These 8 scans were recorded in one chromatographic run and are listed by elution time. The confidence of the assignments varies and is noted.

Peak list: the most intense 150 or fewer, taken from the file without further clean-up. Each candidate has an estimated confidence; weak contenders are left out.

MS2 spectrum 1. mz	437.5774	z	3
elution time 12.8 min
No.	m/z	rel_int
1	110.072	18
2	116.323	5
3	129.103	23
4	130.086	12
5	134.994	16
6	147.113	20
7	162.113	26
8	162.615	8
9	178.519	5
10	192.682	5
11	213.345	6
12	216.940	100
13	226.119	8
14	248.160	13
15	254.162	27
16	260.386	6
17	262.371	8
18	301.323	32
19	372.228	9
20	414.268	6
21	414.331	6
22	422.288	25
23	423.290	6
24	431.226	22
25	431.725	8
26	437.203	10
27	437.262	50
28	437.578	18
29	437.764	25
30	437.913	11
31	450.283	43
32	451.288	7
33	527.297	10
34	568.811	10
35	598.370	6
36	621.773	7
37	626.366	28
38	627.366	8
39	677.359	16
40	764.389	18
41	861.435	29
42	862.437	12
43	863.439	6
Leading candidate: RPPVPSSGRTEK [90%]
Chemical formula: C55H95N19O18 | Mass error: +0.1 ppm | Matched intensity: 36% | Backbone bonds with an ion: 5 of 11 | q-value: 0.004
Explained peaks: 129.103 (y1-H2O), 130.086 (y1-NH3), 147.113 (y1), 254.162 (b2), 422.288 (a4), 423.290 (a4 M+1), 431.226 (y8^2+), 431.725 (y8^2+ M+1), 437.578 (precursor^3+), 437.913 (precursor^3+ M+1), 450.283 (b4), 451.288 (b4 M+1), 568.811 (y11-H2O^2+), 677.359 (y6), 764.389 (y7)

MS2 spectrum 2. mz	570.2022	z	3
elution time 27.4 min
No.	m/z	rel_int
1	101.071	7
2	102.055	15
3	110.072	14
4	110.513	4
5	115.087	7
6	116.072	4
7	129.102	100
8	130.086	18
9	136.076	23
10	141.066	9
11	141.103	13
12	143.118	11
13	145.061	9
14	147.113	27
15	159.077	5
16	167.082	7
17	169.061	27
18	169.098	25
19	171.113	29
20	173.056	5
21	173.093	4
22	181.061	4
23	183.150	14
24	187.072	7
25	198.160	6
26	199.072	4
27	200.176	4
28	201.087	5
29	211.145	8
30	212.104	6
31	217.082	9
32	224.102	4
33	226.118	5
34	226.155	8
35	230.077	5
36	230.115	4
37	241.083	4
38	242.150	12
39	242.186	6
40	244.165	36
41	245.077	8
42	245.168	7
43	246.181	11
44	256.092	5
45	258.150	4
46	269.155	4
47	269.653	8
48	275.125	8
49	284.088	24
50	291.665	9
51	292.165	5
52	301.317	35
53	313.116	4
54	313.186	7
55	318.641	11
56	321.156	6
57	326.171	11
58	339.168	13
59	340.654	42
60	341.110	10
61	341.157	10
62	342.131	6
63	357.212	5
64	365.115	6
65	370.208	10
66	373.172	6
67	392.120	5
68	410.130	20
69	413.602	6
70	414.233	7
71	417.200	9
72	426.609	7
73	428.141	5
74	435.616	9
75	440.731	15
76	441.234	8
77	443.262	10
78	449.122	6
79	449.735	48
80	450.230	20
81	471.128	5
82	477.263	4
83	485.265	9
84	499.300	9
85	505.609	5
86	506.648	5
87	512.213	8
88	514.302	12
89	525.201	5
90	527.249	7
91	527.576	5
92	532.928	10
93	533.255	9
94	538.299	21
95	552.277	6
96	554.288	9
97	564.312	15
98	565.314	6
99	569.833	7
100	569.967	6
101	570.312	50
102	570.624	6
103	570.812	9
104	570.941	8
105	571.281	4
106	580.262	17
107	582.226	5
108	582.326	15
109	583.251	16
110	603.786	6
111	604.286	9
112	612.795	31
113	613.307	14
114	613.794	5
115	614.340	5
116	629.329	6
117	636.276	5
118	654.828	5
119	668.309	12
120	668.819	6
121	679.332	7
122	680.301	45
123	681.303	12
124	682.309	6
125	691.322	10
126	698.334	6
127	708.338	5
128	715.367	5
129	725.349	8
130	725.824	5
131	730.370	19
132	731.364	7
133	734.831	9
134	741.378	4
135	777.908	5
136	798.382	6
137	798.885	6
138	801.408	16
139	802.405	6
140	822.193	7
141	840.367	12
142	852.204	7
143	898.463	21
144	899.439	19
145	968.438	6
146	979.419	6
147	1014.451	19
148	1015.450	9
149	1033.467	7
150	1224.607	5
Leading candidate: unassigned

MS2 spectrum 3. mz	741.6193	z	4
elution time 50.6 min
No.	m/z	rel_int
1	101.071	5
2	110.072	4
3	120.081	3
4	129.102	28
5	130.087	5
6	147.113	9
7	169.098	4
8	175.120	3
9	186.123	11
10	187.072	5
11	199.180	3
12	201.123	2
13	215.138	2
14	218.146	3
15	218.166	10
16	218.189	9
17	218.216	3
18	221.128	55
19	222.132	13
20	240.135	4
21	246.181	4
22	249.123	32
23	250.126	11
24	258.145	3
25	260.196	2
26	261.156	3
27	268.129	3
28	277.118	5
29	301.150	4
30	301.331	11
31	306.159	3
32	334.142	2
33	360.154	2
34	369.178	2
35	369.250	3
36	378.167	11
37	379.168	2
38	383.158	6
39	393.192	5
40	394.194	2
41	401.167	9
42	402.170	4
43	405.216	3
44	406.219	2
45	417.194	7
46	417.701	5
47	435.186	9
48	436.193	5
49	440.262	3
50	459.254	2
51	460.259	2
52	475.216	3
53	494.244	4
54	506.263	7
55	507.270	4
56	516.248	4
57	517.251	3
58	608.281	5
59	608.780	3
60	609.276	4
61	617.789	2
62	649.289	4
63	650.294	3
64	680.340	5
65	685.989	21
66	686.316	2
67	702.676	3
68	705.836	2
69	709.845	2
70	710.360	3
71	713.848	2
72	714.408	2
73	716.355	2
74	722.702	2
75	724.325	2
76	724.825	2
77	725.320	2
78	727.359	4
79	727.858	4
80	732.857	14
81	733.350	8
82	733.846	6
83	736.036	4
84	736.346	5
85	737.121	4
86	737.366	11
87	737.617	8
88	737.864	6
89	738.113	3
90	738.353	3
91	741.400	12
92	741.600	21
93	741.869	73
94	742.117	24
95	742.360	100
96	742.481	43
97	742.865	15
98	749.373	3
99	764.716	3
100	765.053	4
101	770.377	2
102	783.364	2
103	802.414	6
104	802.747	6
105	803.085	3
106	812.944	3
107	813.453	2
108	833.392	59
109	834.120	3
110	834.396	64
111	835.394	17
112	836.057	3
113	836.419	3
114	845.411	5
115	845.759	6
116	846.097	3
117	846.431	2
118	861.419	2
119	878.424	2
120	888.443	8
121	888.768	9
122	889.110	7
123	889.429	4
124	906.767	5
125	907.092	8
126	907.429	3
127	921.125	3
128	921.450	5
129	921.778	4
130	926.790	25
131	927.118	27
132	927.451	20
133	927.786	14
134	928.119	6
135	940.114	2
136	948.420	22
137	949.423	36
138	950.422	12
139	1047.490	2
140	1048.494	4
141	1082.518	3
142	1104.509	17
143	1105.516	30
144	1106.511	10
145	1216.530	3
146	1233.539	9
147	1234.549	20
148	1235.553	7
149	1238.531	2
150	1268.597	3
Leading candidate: unidentified

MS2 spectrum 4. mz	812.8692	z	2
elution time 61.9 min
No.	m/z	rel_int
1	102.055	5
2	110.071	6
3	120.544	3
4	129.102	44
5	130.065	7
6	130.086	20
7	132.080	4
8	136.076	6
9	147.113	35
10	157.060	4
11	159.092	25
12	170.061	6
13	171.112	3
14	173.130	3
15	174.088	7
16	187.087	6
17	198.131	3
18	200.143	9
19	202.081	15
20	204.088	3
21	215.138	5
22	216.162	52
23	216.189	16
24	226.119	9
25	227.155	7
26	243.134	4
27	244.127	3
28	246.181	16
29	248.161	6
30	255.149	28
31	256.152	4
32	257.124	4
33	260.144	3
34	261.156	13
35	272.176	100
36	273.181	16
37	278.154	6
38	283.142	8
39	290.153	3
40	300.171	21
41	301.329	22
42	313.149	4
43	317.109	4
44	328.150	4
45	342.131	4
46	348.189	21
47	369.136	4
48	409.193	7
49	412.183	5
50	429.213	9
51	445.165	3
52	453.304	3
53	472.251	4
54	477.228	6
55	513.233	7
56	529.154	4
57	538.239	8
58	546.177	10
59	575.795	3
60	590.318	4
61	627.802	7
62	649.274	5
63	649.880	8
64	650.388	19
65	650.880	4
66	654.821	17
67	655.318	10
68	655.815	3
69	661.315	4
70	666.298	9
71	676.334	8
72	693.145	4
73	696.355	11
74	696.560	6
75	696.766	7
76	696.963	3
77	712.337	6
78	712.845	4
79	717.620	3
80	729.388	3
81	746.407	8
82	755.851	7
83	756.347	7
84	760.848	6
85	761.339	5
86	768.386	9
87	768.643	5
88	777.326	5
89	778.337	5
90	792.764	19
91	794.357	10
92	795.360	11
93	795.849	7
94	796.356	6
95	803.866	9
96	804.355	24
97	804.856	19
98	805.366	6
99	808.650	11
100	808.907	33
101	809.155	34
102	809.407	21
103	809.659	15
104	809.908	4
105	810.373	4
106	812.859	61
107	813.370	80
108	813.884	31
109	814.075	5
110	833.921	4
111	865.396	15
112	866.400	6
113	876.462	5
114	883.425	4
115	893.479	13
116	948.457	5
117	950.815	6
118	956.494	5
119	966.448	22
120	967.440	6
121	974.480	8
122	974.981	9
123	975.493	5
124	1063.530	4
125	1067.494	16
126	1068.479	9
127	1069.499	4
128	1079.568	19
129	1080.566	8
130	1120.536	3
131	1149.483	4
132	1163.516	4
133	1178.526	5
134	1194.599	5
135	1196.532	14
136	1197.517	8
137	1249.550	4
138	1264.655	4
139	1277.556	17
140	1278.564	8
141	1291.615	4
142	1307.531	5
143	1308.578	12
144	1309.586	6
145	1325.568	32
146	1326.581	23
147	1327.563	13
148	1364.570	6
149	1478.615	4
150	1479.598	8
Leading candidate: NSDNDWFRLESNK [99%]
Chemical formula: C69H101N21O25 | Mass error: -2.4 ppm | Matched intensity: 26% | Backbone bonds with an ion: 12 of 12 | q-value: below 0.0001
Explained peaks: 102.055 (immonium E), 129.102 (y1-H2O), 130.086 (y1-NH3), 147.113 (y1), 159.092 (immonium W), 174.088 (a2), 202.081 (b2), 244.127 (y2-NH3), 261.156 (y2), 317.109 (b3), 348.189 (y3), 477.228 (y4), 529.154 (b5-NH3), 546.177 (b5), 590.318 (y5), 654.821 (y10^2+), 655.318 (y10^2+ M+1), 655.815 (y10^2+ M+2), 712.337 (y11^2+), 712.845 (y11^2+ M+1), 729.388 (y6-NH3), 746.407 (y6), 755.851 (y12^2+), 756.347 (y12^2+ M+1), 803.866 (precursor-H2O^2+), 804.355 (precursor-NH3^2+), 804.856 (precursor-NH3^2+ M+1), 876.462 (y7-NH3), 893.479 (y7), 1079.568 (y8), 1080.566 (y8 M+1), 1194.599 (y9), 1277.556 (b10), 1278.564 (b10 M+1), 1291.615 (y10-NH3), 1364.570 (b11), 1478.615 (b12)
Likely co-fragmented peptide: WIEETTAQQEMMK/2 at m/z 812.87, with 278.154 (y2), 300.171 (b2), 409.193 (y3), 429.213 (b3), 538.239 (y4), 666.298 (y5), 794.357 (y6), 865.396 (y7), 1196.532 (y10), 1325.568 (y11)

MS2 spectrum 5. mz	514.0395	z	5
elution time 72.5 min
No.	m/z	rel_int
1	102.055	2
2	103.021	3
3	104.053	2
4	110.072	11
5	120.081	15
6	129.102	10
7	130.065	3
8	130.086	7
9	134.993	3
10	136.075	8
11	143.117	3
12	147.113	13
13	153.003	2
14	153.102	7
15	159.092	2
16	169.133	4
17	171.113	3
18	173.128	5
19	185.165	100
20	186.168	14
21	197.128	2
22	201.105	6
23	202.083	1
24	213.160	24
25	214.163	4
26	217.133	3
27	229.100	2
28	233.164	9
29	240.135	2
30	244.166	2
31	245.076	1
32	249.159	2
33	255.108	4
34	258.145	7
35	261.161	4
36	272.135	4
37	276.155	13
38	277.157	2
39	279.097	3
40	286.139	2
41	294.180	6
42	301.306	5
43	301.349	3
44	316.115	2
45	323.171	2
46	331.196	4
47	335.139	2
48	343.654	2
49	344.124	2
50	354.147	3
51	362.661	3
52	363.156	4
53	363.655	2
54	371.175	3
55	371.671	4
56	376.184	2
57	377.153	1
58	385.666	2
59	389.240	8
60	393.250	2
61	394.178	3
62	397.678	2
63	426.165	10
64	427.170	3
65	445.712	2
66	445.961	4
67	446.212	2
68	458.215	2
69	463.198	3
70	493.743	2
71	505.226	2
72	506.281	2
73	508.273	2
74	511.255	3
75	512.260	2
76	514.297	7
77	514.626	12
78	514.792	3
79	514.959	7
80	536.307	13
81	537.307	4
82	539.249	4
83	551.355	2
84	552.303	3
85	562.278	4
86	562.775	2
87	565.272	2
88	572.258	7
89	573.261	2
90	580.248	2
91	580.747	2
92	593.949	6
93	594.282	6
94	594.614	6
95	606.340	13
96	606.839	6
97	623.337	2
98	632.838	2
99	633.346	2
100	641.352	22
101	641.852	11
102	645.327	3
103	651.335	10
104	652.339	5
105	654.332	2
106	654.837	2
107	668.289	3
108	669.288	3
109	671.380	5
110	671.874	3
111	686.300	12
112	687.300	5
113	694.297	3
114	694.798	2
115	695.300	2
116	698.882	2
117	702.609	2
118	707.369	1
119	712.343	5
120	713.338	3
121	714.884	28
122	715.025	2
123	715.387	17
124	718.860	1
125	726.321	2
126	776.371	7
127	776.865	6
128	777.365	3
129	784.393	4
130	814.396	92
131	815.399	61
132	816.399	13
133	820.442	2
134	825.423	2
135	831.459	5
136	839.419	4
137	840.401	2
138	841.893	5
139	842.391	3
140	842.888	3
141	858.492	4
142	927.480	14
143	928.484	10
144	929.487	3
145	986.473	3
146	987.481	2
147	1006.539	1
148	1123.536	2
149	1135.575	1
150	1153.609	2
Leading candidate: DRWNNTPMDEALHFGHHDVFK [99%]
Chemical formula: C114H160N34O33S | Mass error: +0.1 ppm | Matched intensity: 20% | Backbone bonds with an ion: 17 of 20 | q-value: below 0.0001
Explained peaks: 102.055 (immonium E), 104.053 (immonium M), 110.072 (immonium H), 120.081 (immonium F), 129.102 (y1-H2O), 130.086 (y1-NH3), 147.113 (y1), 159.092 (immonium W), 197.128 (y3^2+), 255.108 (b2-NH3), 272.135 (b2), 294.180 (y2), 316.115 (int(DEA)), 323.171 (y5^2+), 335.139 (b5-NH3^2+), 343.654 (b5^2+), 385.666 (b6-NH3^2+), 393.250 (y3), 394.178 (b6^2+), 458.215 (b3), 493.743 (y8^2+), 508.273 (y4), 562.278 (y9^2+), 562.775 (y9^2+ M+1), 572.258 (b4), 573.261 (b4 M+1), 593.949 (y15^3+), 594.282 (y15^3+ M+1), 594.614 (y15^3+ M+2), 645.327 (y5), 654.332 (y11^2+), 654.837 (y11^2+ M+1), 668.289 (b5-H2O), 686.300 (b5), 687.300 (b5 M+1), 718.860 (y12^2+), 776.371 (y13^2+), 839.419 (y7), 841.893 (y14^2+), 842.391 (y14^2+ M+1), 842.888 (y14^2+ M+2), 986.473 (y8), 987.481 (y8 M+1), 1123.536 (y9)
Likely co-fragmented peptide: VIYDFIEK/2 at m/z 513.78, with 213.160 (b2), 276.155 (y2), 389.240 (y3), 536.307 (y4), 651.335 (y5), 814.396 (y6), 927.480 (y7)

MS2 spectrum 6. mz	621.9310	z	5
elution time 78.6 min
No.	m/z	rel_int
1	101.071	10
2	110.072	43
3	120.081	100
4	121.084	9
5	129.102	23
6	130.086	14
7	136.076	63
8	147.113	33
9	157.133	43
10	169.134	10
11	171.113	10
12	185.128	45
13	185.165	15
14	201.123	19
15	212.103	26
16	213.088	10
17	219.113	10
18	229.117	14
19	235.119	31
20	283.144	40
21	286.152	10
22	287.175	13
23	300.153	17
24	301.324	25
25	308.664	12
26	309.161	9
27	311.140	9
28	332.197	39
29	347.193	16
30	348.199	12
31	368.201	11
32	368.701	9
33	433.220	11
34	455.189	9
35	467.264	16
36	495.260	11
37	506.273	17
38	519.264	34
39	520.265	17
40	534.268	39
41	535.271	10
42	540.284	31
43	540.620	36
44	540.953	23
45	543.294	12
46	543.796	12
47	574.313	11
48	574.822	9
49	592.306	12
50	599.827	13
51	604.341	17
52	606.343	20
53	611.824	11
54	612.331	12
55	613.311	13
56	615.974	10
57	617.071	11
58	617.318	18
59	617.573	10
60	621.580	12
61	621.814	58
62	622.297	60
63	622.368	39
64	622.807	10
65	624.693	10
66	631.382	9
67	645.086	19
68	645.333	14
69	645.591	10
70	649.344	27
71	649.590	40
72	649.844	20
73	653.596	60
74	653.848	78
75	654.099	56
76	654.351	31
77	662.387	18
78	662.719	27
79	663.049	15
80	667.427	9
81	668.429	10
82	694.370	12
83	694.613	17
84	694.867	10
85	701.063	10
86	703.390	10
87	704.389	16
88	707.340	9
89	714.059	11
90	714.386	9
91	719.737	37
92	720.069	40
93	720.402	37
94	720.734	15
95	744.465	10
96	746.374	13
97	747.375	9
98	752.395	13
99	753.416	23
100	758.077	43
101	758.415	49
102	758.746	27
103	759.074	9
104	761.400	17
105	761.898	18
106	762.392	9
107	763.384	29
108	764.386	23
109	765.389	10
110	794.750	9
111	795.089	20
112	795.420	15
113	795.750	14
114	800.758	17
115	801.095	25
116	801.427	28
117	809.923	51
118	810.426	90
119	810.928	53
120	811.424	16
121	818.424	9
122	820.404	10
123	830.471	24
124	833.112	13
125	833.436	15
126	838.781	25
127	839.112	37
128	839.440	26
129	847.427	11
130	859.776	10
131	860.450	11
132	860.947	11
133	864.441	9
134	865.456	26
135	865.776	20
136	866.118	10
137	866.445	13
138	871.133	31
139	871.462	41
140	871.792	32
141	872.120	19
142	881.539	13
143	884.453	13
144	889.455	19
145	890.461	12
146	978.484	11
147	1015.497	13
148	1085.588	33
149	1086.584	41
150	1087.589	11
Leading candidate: LAFYPNQDGDILRDQVLHEHIQRLSK [99%]
Chemical formula: C138H217N41O41 | Mass error: +1.0 ppm | Matched intensity: 35% | Backbone bonds with an ion: 15 of 25 | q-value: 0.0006
Explained peaks: 101.071 (immonium Q), 110.072 (immonium H), 120.081 (immonium F), 121.084 (immonium F M+1), 129.102 (y1-H2O), 130.086 (y1-NH3), 136.076 (immonium Y), 147.113 (y1), 157.133 (a2), 185.128 (b2), 332.197 (b3), 455.189 (int(PNQD)), 467.264 (a4), 495.260 (b4), 574.313 (y9^2+), 592.306 (b5), 624.693 (y15^3+), 631.382 (y5), 662.387 (y16^3+), 662.719 (y16^3+ M+1), 663.049 (y16^3+ M+2), 719.737 (y18^3+), 720.069 (y18^3+ M+1), 720.402 (y18^3+ M+2), 720.734 (y18^3+ M+3), 744.465 (y6), 752.395 (b13^2+), 758.077 (y19^3+), 758.415 (y19^3+ M+1), 758.746 (y19^3+ M+2), 759.074 (y19^3+ M+3), 800.758 (y20^3+), 801.095 (y20^3+ M+1), 801.427 (y20^3+ M+2), 838.781 (y21^3+), 839.112 (y21^3+ M+1), 839.440 (y21^3+ M+2), 871.133 (y22^3+), 871.462 (y22^3+ M+1), 871.792 (y22^3+ M+2), 872.120 (y22^3+ M+3), 881.539 (y7)

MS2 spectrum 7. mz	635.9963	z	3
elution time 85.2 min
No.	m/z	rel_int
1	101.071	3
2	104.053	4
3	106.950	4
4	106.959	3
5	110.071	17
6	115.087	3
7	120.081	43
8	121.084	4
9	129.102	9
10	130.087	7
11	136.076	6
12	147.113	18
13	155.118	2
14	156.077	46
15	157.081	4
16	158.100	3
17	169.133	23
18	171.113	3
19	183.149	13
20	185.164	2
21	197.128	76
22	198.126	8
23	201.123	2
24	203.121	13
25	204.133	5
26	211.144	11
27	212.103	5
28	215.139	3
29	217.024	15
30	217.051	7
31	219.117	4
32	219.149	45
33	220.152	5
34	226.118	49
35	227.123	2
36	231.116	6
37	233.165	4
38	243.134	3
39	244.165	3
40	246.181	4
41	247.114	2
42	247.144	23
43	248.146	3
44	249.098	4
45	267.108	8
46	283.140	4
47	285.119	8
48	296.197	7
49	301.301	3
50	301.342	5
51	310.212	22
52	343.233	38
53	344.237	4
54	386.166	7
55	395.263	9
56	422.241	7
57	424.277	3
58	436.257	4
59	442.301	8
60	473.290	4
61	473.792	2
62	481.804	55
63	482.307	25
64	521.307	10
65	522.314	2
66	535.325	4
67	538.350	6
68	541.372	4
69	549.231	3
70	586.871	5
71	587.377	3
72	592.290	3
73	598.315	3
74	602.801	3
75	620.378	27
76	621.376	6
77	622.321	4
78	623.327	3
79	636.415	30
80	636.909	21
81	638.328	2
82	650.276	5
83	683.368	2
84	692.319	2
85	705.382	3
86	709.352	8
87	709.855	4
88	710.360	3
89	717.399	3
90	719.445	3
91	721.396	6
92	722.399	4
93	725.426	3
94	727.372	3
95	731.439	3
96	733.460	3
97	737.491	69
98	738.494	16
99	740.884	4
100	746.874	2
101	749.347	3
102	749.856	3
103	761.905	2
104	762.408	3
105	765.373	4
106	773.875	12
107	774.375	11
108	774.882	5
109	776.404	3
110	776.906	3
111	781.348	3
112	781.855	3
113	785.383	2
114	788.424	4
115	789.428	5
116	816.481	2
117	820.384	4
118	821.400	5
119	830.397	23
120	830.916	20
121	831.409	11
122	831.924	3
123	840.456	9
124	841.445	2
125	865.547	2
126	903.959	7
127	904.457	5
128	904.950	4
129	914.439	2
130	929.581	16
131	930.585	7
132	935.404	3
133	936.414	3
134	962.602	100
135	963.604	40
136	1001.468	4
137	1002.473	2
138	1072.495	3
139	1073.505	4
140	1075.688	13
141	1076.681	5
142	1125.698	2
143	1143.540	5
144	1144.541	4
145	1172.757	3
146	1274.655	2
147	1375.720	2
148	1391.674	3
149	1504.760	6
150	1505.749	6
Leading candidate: unidentified
A peptide near this m/z would explain some peaks: VPIPQPVVVPVK/2 at m/z 636.41, with 147.113 (y1), 197.128 (b2), 246.181 (y2), 310.212 (b3), 343.233 (y3), 442.301 (y4), 535.325 (b5), 541.372 (y5), 737.491 (y7), 865.547 (y8), 929.581 (b9), 962.602 (y9), 1075.688 (y10), 1125.698 (b11)

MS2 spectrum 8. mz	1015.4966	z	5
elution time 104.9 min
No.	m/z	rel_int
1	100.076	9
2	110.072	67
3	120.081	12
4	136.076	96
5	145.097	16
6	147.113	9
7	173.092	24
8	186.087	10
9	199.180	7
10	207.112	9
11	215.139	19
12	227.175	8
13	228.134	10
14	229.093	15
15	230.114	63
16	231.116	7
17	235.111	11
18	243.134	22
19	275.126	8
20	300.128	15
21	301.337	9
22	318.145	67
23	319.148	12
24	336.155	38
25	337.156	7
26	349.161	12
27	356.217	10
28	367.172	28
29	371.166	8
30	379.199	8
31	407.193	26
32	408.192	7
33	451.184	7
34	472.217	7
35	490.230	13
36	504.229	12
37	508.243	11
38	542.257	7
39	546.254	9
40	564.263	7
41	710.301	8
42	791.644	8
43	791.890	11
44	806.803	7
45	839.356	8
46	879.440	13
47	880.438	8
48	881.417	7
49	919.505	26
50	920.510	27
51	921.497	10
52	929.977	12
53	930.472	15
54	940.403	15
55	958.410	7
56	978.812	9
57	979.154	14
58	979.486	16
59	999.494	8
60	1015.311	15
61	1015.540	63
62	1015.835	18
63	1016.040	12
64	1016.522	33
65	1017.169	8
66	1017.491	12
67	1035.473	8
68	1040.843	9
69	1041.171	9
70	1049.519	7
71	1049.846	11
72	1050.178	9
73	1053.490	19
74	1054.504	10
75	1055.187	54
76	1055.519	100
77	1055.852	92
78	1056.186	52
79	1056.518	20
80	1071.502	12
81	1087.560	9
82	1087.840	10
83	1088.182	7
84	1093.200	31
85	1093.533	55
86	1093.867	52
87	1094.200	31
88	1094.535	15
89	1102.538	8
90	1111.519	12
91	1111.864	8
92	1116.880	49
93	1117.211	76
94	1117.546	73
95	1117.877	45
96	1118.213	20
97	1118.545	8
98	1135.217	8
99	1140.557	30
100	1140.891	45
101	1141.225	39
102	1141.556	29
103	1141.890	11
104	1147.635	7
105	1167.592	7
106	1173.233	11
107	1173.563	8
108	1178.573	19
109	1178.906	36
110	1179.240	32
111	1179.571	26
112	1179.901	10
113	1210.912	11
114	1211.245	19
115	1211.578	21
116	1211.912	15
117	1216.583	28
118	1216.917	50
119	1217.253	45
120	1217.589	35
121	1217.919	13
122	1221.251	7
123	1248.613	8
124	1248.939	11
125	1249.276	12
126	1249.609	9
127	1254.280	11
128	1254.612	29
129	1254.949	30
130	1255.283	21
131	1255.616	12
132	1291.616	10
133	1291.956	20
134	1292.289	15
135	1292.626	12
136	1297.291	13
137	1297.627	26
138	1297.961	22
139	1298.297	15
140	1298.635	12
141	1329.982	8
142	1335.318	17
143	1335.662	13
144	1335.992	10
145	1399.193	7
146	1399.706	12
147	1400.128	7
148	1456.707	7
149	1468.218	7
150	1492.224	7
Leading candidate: unassigned

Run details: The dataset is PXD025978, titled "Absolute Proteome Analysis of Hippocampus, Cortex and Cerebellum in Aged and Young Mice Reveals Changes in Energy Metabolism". Organism(s): Mus musculus. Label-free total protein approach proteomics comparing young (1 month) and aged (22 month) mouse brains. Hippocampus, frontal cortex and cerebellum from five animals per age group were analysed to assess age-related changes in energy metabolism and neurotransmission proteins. Sample conditions: strain: C57BL/10J; extract: SDS lysate, MED FASP LysC and trypsin digest. Digestion protease: trypsin. The instrument in this experiment was Q Exactive HF; ions were fragmented by HCD.